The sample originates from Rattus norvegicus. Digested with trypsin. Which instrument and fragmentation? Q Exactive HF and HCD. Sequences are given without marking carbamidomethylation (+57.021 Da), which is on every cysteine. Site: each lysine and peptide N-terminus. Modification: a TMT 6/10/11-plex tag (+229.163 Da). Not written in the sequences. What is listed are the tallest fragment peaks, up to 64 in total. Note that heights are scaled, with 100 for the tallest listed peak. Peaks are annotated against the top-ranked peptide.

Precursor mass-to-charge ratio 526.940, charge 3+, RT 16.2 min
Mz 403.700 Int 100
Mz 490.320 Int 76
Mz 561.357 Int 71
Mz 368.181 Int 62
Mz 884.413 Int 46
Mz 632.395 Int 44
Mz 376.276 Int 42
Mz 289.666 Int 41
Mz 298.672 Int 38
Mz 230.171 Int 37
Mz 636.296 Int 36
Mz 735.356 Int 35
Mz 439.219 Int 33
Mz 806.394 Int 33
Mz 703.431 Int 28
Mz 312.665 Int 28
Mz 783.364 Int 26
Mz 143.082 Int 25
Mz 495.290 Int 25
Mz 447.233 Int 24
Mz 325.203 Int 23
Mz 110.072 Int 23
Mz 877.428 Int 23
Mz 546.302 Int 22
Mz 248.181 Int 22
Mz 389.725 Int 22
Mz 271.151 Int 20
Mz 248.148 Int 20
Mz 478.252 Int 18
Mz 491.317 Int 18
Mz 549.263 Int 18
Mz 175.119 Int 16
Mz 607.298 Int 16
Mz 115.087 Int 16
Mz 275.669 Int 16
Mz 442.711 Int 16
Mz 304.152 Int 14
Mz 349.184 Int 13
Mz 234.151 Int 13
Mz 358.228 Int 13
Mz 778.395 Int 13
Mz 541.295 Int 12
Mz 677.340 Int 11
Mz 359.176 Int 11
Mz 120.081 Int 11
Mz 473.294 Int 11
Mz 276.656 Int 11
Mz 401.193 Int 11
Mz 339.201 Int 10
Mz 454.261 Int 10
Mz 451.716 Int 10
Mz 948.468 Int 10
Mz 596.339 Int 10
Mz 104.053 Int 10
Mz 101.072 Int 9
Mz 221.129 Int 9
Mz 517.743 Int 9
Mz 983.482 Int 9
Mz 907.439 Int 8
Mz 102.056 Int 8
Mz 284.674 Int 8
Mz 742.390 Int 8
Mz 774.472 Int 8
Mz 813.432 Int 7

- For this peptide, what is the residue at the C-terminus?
  Arginine, R.

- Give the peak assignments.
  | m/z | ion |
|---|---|
| 175.119 | y1 |
| 349.184 | y3 |
| 549.263 | y5 |
| 636.296 | y6 |
| 783.364 | y7 |
| 884.413 | y8 |
| 442.711 | y8^2 |
| 983.482 | y9 |
| 358.228 | b1 |
| 495.290 | b2 |
| 248.148 | b2^2 |
| 596.339 | b3 |
| 298.672 | b3^2 |
| 289.666 | b3-H2O^2 |
| 339.201 | b4-H2O^2 |
| 389.725 | b5-H2O^2 |
| 101.072 | immonium Q |
| 102.056 | immonium E |
| 110.072 | immonium H |
| 120.081 | immonium F |
| 230.171 | intact tag |

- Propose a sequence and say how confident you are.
  1. QHTVTFSAESSR, 99%
Probable second peptide in the scan: SHSMETMVGSQR [z=3] - y4 447.233, b2 454.261, b3 541.295, y5 546.302, y6 677.340